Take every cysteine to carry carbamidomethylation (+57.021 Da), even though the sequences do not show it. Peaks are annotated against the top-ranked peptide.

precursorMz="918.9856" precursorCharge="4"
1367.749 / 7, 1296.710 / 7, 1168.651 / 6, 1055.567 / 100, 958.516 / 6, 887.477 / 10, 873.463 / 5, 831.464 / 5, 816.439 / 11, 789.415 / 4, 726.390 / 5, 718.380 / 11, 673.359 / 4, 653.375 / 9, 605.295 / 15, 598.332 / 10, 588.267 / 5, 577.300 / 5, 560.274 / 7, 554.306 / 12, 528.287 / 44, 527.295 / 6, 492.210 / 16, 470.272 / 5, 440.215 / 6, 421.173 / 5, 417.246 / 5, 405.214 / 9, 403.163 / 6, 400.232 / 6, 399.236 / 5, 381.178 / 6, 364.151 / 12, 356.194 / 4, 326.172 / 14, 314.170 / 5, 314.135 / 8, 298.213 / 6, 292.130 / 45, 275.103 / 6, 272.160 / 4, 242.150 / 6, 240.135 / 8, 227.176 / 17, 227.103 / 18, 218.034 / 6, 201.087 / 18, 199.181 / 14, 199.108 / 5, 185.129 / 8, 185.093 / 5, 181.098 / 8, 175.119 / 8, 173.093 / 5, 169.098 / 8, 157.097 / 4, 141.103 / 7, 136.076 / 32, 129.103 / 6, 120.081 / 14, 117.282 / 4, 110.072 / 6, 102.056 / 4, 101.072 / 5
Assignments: y1 at 175.119, y3 at 417.246, y4 at 554.306, y5 at 653.375, y6 at 816.439, y7 at 887.477, y8 at 958.516, y9 at 1055.567, y9²⁺ at 528.287, y10 at 1168.651, y12 at 1296.710, y13 at 1367.749, b2 at 201.087, b3 at 364.151, b4 at 492.210, b5 at 605.295, b6 at 718.380, b7 at 831.464, y3-H2O at 399.236, b5-NH3 at 588.267, a2 at 173.093, a5 at 577.300, int GV-CO at 129.103, int PA-CO at 141.103, int GV at 157.097, int PA at 169.098, int SP at 185.093, int LA at 185.129, int PE-CO at 199.108, int IL-CO at 199.181, int PE at 227.103, int IL at 227.176, int PAA at 240.135, int QI at 242.150, int LAS at 272.160, int YQ at 292.130, int LLA at 298.213, int SPE at 314.135, int PEV at 326.172, int EYQ-H2O at 403.163, int YQI at 405.214, int EYQ at 421.173, int PEVN at 440.215, int AK(gg)GV at 470.272, immonium Q at 101.072, immonium E at 102.056, immonium H at 110.072, immonium F at 120.081, immonium Y at 136.076
Best hit: AEYQILLASPEVNGFFGAK(gg)GVAGAIPAAYVHIER (99%)
Modifications: a diglycine remnant of ubiquitin on K19; Elemental formula: C169H258N44O48; Monoisotopic mass: 3671.9100 Da; Share of listed intensity explained: 87%; Organism: Homo sapiens; Order taken from the database: A1-E2, A8-V21, G23-A24, I32-E33

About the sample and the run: The sample was prepared from Homo sapiens. The sample: strain: U2OS; material: cells; treatment: MG132 (proteasome inhibitor); dose: 10 µM; time: 4 h; medium: DMEM with 10% fetal bovine serum; extract: diGly (K-ε-GG) antibody enrichment; fraction: pool P1. Enzyme used for proteolysis: trypsin. Instrument: Q Exactive, HCD.